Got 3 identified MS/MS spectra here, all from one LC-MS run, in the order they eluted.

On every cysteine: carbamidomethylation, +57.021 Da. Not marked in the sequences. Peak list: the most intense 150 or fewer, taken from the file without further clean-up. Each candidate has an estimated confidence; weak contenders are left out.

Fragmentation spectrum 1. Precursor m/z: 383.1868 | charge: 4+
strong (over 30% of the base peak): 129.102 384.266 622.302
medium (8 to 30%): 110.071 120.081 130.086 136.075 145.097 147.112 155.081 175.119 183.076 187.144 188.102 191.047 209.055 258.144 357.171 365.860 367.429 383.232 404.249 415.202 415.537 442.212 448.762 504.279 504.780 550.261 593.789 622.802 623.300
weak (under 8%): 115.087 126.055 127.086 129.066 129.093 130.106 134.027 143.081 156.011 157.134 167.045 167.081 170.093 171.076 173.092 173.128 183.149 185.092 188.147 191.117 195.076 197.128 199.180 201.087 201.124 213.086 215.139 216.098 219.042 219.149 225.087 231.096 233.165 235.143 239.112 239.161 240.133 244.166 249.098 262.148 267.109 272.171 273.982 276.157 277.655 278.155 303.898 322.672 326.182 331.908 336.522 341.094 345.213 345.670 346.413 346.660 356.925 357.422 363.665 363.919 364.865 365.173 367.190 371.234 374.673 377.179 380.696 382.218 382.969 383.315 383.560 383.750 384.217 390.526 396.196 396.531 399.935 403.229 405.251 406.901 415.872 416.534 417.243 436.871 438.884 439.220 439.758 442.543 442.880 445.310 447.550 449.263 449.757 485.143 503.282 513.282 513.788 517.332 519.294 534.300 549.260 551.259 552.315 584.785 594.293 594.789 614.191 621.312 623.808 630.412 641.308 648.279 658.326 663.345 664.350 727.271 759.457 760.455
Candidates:
#1 N[+0.9840]TAGCEHELLKEK: 98%
Assignments: 110.071 imm(H) | 129.102 y1-18 | 130.086 y1-17 | 130.106 y1-18 M+1 | 147.112 y1 | 258.144 y2-18 | 276.157 y2 | 404.249 y3 | 405.251 y3 M+1 | 439.758 y7-18^2 | 448.762 y7^2 | 449.263 y7^2 M+1 | 504.279 y8-18^2 | 504.780 y8-18^2 M+1 | 513.282 y8^2 | 513.788 y8^2 M+1 | 517.332 y4 | 584.785 y9-17^2 | 630.412 y5 | 759.457 y6 | 760.455 y6 M+1

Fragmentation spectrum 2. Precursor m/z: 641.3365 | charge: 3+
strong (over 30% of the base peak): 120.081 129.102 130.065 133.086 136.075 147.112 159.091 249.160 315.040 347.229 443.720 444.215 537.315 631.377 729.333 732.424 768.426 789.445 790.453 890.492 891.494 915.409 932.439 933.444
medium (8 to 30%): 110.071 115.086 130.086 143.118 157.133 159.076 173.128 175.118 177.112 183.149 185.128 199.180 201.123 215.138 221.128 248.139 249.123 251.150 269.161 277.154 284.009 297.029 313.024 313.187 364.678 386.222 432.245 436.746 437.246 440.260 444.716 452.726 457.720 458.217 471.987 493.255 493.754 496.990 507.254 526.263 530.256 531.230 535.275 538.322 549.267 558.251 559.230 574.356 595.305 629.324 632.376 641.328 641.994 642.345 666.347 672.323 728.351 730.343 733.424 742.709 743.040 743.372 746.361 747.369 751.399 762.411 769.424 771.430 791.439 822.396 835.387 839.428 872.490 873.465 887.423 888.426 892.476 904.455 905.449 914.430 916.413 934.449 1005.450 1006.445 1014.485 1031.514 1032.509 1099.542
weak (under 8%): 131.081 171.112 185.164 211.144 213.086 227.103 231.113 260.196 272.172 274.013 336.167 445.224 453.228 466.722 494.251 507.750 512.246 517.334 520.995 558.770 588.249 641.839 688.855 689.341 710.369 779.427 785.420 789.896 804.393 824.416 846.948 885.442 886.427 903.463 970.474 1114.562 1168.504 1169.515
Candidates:
#1 QFYHLGWVTGTGGGISLK isolated at M+1: 90%
Assignments: 110.071 imm(H) | 120.081 imm(F) | 129.102 y1-18 | 130.086 y1-17 | 131.081 internal-TG-28 | 136.075 imm(Y) | 143.118 internal-LG-28 | 147.112 y1 | 159.076 internal-TG | 159.091 imm(W) | 171.112 internal-LG | 173.128 internal-VT-28 | 201.123 internal-VT | 248.139 a2 | 251.150 internal-HL | 260.196 y2 | 336.167 b5-18^2 | 347.229 y3 | 364.678 b6-18^2 | 386.222 y9-18^2 | 436.746 y10-18^2 | 437.246 y10-18^2 M+1 | 457.720 b7-18^2 | 458.217 b7-18^2 M+1 | 466.722 b7^2 | 494.251 internal-HLGW | 507.254 b8-18^2 | 517.334 y5 | 558.251 b4-18 | 559.230 b4-17 | 574.356 y6 | 631.377 y7 | 632.376 y7 M+1 | 689.341 b5 | 728.351 b6-18 | 729.333 b6-17 | 732.424 y8 | 733.424 y8 M+1 | 746.361 b6 | 747.369 b6 M+1 | 771.430 y9-18 | 789.445 y9 | 790.453 y9 M+1 | 822.396 b16-18^2 | 872.490 y10-18 | 873.465 y10-17 | 890.492 y10 | 891.494 y10 M+1 | 914.430 b7-18 | 915.409 b7-17 | 916.413 b7-17 M+1 | 932.439 b7 | 933.444 b7 M+1 | 934.449 b7 M+2 | 1014.485 b8-17 | 1031.514 b8 | 1032.509 b8 M+1

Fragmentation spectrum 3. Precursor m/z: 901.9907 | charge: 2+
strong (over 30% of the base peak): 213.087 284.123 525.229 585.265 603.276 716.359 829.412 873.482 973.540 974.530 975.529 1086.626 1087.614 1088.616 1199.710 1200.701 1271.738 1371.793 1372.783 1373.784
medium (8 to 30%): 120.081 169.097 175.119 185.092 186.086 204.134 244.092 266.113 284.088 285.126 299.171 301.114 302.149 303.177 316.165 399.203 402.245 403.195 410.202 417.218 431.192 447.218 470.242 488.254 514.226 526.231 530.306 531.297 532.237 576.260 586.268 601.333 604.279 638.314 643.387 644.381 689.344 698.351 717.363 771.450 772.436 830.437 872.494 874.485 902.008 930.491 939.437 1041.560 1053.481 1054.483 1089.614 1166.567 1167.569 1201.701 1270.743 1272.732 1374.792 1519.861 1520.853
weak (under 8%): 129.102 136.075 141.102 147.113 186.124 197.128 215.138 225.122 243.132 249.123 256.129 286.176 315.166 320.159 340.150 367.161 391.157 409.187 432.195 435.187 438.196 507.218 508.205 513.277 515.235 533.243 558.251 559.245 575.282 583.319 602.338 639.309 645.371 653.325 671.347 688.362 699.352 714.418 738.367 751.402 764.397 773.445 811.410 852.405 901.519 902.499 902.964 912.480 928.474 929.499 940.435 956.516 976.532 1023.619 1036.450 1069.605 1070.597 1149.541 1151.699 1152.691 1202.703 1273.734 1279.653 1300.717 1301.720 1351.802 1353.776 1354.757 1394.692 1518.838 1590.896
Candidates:
#1 DPAFTALLTTQLQVQR isolated at M+1: 90%
Assignments: 120.081 imm(F) | 141.102 internal-PA-28 | 169.097 internal-PA | 175.119 y1 | 185.092 a2 | 197.128 internal-LT-18 | 213.087 b2 | 215.138 internal-LT | 249.123 internal-FT | 256.129 a3 | 266.113 b3-18 | 284.123 b3 | 285.126 b3 M+1 | 286.176 internal-TAL | 302.149 internal-AFT-18 | 303.177 y2 | 316.165 internal-PAF | 320.159 internal-AFT | 402.245 y3 | 403.195 a4 | 431.192 b4 | 432.195 b4 M+1 | 513.277 y4-17 | 514.226 b5-18 | 530.306 y4 | 532.237 b5 | 533.243 b5 M+1 | 575.282 a6 | 585.265 b6-18 | 586.268 b6-18 M+1 | 601.333 internal-PAFTAL | 602.338 internal-PAFTAL M+1 | 603.276 b6 | 604.279 b6 M+1 | 643.387 y5 | 688.362 a7 | 698.351 b7-18 | 699.352 b7-18 M+1 | 716.359 b7 | 717.363 b7 M+1 | 771.450 y6 | 872.494 y7 | 902.499 a9 | 912.480 b9-18 | 930.491 b9 | 956.516 y8-17 | 973.540 y8 | 1069.605 y9-17 | 1086.626 y9 | 1199.710 y10 | 1270.743 y11 | 1271.738 y11 M+1 | 1272.732 y11 M+2 | 1273.734 y11 M+3 | 1353.776 y12-18 | 1354.757 y12-17 | 1371.793 y12

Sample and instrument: The sample under study is from Homo sapiens. The proteins were cleaved with trypsin. Fragmentation mode: HCD.